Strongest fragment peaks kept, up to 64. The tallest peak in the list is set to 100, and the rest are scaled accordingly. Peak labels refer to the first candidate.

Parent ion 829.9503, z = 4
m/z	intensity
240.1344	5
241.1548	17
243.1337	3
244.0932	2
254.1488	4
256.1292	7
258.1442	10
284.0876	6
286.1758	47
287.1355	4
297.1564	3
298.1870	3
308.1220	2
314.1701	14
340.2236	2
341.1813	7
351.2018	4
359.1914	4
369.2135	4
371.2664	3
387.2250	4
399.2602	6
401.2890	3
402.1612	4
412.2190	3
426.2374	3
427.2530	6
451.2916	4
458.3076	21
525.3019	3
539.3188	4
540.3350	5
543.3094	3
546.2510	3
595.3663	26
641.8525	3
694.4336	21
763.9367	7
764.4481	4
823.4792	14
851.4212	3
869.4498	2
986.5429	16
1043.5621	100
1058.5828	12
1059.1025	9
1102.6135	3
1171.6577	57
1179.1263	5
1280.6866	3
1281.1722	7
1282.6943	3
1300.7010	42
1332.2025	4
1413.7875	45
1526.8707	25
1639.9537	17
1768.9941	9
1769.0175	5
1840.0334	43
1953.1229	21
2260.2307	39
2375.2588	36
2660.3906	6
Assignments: 401.2890 (y3 +LIR); 458.3076 (y4 +G); 595.3663 (y5 +H); 298.1870 (y5²⁺); 694.4336 (y6 +V); 823.4792 (y7 +E); 986.5429 (y8 +Y); 1043.5621 (y9 +G); 1171.6577 (y10 +K); 1300.7010 (y11 +E); 1413.7875 (y12 +L); 1526.8707 (y13 +L); 763.9367 (y13²⁺); 1639.9537 (y14 +L); 1768.9941 (y15 +E); 1840.0334 (y16 +A); 1953.1229 (y17 +L); 2260.2307 (y20 +GSY); 2375.2588 (y21 +D); 286.1758 (b3 +TAL); 399.2602 (b4 +I); 1282.6943 (y11-H2O); 641.8525 (y11-H2O²⁺); 1179.1263 (y21-H2O²⁺); 539.3188 (b6-H2O); 371.2664 (a4); 240.1344 (int(EK-H2O)); 243.1337 (int(EL)); 244.0932 (int(QD)); 258.1442 (int(EK)); 287.1355 (int(TGQ)); 308.1220 (int(GSY)); 314.1701 (int(LAE)); 359.1914 (int(TGVT)); 402.1612 (int(TGQD)); 427.2530 (int(LAEL))
Match: TALITGVTGQDGSYLAELLLEKGYEVHGLIR (0.99)
Formula: C149H242N38O47
Monoisotopic mass: 3315.7715 Da
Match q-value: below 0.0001
Organism: Priestia megaterium
Measured neutral mass: 3315.772 Da
Order not fixed by the main ion series: T1-L3, T5-Q10, G12-Y14, L29-R31

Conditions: Sample organism: Priestia megaterium NBRC 15308 = ATCC 14581. Experimental condition: strain: NBRC 15308 (ATCC 14581). Proteins were subjected to digestion with trypsin. Note that the instrument was Q Exactive.